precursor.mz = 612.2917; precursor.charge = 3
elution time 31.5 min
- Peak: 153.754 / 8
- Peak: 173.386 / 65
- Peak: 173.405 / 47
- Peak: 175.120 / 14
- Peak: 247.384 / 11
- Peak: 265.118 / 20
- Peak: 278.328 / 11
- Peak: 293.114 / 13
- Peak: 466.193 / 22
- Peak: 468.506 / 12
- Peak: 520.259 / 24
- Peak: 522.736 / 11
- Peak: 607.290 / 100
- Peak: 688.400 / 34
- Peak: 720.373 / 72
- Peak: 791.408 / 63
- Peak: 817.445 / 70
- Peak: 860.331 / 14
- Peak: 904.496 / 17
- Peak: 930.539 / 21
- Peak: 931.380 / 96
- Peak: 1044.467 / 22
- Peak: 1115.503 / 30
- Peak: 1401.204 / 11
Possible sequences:
1. ADREN[Deamidated]SEGAIALSMVDR [0.80]
2. other [0.20]
Neutral mass: 1833.853 Da
Annotation: {"y5": 607.290, "b9": 931.380, "y6": 720.373, "y7": 791.408, "b11": 1115.503, "y4": 520.259, "b9^2+": 466.193, "b10": 1044.467, "y8": 904.496, "y1": 175.120, "b10^2+": 522.736}

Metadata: Organism of origin: Ferrimicrobium acidiphilum DSM 19497. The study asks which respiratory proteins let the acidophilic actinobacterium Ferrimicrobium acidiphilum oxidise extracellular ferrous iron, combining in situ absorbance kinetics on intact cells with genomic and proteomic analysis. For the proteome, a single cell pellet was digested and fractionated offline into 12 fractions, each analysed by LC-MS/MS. Conditions of this sample: run type: fraction series; strain: DSM 19497; material: cells; fraction: basic reverse phase fraction 05. The protease used was trypsin. How were the spectra acquired? On Orbitrap Fusion, using HCD.